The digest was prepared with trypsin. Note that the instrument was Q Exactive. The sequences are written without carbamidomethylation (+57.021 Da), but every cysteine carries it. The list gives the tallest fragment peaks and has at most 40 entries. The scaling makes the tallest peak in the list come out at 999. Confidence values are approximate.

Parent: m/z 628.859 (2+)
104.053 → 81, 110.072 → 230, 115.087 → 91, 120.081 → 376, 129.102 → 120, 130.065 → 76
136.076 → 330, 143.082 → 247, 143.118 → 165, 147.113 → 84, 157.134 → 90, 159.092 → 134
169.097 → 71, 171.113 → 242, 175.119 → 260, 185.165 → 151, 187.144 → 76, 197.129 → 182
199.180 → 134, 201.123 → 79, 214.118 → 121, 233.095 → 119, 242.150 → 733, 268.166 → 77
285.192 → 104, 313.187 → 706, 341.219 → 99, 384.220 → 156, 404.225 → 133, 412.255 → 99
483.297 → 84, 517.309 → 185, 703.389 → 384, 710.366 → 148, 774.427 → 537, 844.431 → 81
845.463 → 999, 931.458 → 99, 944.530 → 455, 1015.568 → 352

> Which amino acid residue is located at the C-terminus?
Arginine (R)

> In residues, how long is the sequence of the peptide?
The peptide is 12 residues long.

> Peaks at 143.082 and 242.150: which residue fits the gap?
Measured gap 99.068 versus residue mass 99.068: a match to valine (V).

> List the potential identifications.
AAVAVAAWLQTR (prob. 99%)

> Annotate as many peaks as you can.
- 175.119: y1 +R
- 404.225: y3 +QT
- 517.309: y4 +L
- 703.389: y5 +W
- 774.427: y6 +A
- 845.463: y7 +A
- 944.530: y8 +V
- 1015.568: y9 +A
- 143.082: b2 +AA
- 242.150: b3 +V
- 313.187: b4 +A
- 412.255: b5 +V
- 483.297: b6 +A
- 115.087: a2
- 285.192: a4
- 143.118: int(AV-CO)
- 171.113: int(AV)
- 341.219: int(AVAV)
- 159.092: Imm-W

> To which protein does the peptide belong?
Long-chain-fatty-acid--CoA ligase (F7D13_04970, A0ABX6EFQ7, Methylocystis rosea), residues 69 to 80 (other genes whose proteins hold it: 1).

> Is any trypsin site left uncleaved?
No site was missed.

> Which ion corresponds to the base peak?
At m/z 845.463: y7, corresponding to the last 7 residues (AAWLQTR), charge 1+.

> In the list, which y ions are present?
y1, y3, y4, y5, y6, y7, y8 and y9.